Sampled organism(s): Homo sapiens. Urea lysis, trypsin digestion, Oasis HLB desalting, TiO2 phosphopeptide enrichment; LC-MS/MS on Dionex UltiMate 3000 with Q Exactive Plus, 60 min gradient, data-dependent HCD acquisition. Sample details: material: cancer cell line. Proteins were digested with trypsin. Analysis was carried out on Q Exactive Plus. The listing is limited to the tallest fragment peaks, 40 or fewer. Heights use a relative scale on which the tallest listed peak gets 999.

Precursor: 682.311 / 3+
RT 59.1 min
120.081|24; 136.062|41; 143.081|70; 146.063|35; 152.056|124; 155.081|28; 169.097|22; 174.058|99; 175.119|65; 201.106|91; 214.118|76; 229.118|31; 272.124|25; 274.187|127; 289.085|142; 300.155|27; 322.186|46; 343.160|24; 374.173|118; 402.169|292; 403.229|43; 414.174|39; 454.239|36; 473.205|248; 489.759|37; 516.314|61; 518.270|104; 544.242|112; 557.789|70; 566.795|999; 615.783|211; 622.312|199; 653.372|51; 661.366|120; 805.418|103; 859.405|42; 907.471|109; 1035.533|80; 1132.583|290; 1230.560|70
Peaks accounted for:
175.119 y1+
274.187 y2+
403.229 y3+
516.314 y4+
653.372 y5+
1230.560 y11+
615.783 y11++
174.058 b1+
289.085 b2+
402.169 b3+
473.205 b4+
544.242 b5+
907.471 y8-H3PO4+
454.239 y8-H3PO4++
489.759 y9-H3PO4++
1035.533 y10-H3PO4+
518.270 y10-H3PO4++
1132.583 y11-H3PO4+
566.795 y11-H3PO4++
146.063 a1+
374.173 a3+
143.081 internal AA
155.081 internal PG
214.118 internal AAA
229.118 internal DL
272.124 internal AAE
300.155 internal DLA
343.160 internal AAAE
Top hit: (+42.01)-MDLAAAAEPGAGS(+79.97)QHLEVR (very high)
Mods: acetylation on the N-terminus and phosphorylation on S13; Molecular formula: C82H134N25O32PS; Theoretical neutral mass: 2043.9085 Da; Matched intensity: 80%; Bonds covered: 11 of 18; Protein: DNA replication licensing factor MCM6 (MCM6, Q14566); Location: 1-19; Neutral mass: 2043.911 Da; Residues the ladder does not order: A6-E8, P9-Q14